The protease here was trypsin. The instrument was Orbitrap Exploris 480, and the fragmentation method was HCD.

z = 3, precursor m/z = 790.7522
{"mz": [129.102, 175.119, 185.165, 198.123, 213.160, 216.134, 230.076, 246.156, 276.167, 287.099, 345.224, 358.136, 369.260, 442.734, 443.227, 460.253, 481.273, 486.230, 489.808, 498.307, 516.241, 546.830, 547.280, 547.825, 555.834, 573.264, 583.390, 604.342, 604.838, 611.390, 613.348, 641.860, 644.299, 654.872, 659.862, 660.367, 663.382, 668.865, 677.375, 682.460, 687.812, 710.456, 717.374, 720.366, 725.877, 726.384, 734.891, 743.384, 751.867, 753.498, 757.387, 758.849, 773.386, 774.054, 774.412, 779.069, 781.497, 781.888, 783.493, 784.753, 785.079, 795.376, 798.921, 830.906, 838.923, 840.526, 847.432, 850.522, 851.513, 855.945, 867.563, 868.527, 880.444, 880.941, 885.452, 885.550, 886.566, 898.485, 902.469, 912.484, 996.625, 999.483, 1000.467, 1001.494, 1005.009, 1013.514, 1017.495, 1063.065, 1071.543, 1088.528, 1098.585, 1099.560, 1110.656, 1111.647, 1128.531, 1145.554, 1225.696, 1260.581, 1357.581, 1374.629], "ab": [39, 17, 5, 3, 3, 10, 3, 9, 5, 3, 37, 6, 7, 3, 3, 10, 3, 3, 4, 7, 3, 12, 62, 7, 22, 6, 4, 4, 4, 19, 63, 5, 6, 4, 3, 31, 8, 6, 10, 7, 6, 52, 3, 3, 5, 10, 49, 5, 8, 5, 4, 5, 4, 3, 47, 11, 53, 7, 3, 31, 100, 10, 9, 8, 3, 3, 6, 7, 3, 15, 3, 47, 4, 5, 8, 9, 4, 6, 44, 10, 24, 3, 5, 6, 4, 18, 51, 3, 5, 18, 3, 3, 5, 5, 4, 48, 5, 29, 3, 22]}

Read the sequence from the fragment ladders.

For precursor m/z 790.7522 and charge 3+: neutral mass 2369.235 Da.

y series, read from the C-terminus, starting from water plus a proton (19.018):
y1 175.119: +156.101 = R
y2 246.156: +71.037 = A
y3 345.224: +99.068 = V
y4 460.253: +115.029 = D
y5 547.280: +87.027 = S
y6 660.367: +113.087 = L/I
y7 774.412: +114.045 = N
y8 902.469: +128.057 = Q
y9 1017.495: +115.026 = D
y10 1088.528: +71.033 = A
y11 1145.554: +57.026 = G
y12 1260.581: +115.027 = D
y13 1374.629: +114.048 = N
Step from the last y ion to MH+: 995.61 = a stretch of undetermined residues

b ions read from the N-terminal end; the starting point is a proton (1.007):
b2 213.160: +212.153 = a gap that may be L/I + V (this step gives no order)
b3 369.260: +156.100 = R
b4 498.307: +129.047 = E
b5 611.390: +113.083 = L/I
b6 710.456: +99.066 = V
b7 781.497: +71.041 = A
b8 868.527: +87.030 = S
b9 996.625: +128.098 = K
b10 1110.656: +114.031 = N
b11 1225.696: +115.040 = D

Reading, N- to C-terminus: [gap 212.153]RELVASKNDGADQNLSDVAR (unresolved stretches are given as masses). L = Leu or Ile.

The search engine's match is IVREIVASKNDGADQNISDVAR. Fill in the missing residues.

212.153 = IV (calculated 212.152)
Whole peptide: calculated 2369.230 Da, measured 2369.235.

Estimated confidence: 0.99
Marked peaks: 785.079: precursor-NH3^3; 613.348: b11^2; 547.280: y5; 781.497: b7; 710.456: b6; 1017.495: y9; 734.891: b14^2; 1145.554: y11; 774.412: y7; 868.527: b8; 902.469: y8; 345.224: y3; 784.753: precursor-H2O^3; 660.367: y6; 1260.581: y12; 996.625: b9; 1374.629: y13; 555.834: b10^2; 611.390: b5; 1013.514: b19^2; 1088.528: y10; 175.119: y1; 855.945: b16^2; 546.830: b10-H2O^2; 795.376: y15^2; 460.253: y4; 216.134: internal SK; 677.375: b13^2; 726.384: b14-NH3^2; 912.484: b17^2; 798.921: b15^2; 246.156: y2; 830.906: y16^2; 885.452: y8-NH3; 751.867: y14^2; 850.522: b8-H2O; 498.307: b4; 369.260: b3; 682.460: a6; 1001.494: y19^2; 687.812: y13^2; 668.865: b13-NH3^2; 847.432: b16-NH3^2; 358.136: internal DQN; 753.498: a7; 1225.696: b11; 641.860: b12^2; 725.877: b14-H2O^2; 1000.467: y9-NH3; 185.165: a2; 1110.656: b10; 880.941: y17^2 13C; 1005.009: b19-NH3^2; 1128.531: y11-NH3; 583.390: a5; 757.387: y7-NH3; 604.838: b11-NH3^2; 604.342: b11-H2O^2; 489.808: b9-H2O^2; 880.444: y17^2; 1357.581: y13-NH3; 442.734: y8-H2O^2; 1063.065: b20^2; 213.160: b2; 287.099: internal NDG; 198.123: internal SK-H2O; 999.483: y9-H2O; 840.526: a8; 230.076: internal ND; 443.227: y4-NH3; 481.273: b4-NH3